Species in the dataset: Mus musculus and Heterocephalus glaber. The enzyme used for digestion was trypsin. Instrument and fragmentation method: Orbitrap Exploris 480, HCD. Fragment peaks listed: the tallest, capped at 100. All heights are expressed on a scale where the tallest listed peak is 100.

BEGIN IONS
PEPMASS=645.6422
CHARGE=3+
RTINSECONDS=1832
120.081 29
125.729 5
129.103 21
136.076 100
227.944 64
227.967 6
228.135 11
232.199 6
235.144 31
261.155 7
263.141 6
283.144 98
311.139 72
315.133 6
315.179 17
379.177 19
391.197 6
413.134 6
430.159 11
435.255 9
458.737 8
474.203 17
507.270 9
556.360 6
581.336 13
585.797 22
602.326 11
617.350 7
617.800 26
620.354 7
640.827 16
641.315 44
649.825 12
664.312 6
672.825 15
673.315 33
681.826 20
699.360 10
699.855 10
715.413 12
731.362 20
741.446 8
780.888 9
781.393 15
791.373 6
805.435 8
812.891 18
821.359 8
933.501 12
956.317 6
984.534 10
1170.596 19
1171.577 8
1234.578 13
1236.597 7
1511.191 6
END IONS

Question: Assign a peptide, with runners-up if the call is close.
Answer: YFYVQGEDQGQLKGM(+15.99)R (secure)

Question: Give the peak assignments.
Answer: [(120.081, "Imm-F"), (136.076, "Imm-Y"), (228.135, "internal-VQ"), (235.144, "internal-YV-CO"), (263.141, "internal-YV"), (283.144, "a2"), (311.139, "b2"), (315.179, "y3-CH4SO"), (379.177, "y3"), (391.197, "internal-YVQ"), (430.159, "internal-QGED"), (458.737, "y8-NH3++"), (474.203, "b3"), (507.270, "y4"), (556.360, "y5-CH4SO"), (585.797, "y11-CH4SO++"), (617.800, "y11++"), (620.354, "y5"), (649.825, "y12-CH4SO++"), (672.825, "y12-H2O++"), (673.315, "y12-NH3++"), (681.826, "y12++"), (699.360, "y13-CH4SO++"), (731.362, "y13++"), (780.888, "y14-CH4SO++"), (781.393, "y14-CH4SO++ isotope"), (805.435, "y7"), (812.891, "y14++"), (933.501, "y8"), (1234.578, "y11")]

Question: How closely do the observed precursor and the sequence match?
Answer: The theoretical m/z is 645.6404, which gives an error of +2.9 ppm.

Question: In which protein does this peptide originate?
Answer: Prostatic spermine-binding protein (Sbp, P15501, Mus musculus), residues 28 to 43; the same sequence is also encoded elsewhere (other genes: 1).

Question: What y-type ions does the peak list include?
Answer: y3, y4, y5, y7, y8, y11, y12, y13 and y14.

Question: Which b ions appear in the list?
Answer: b2 and b3.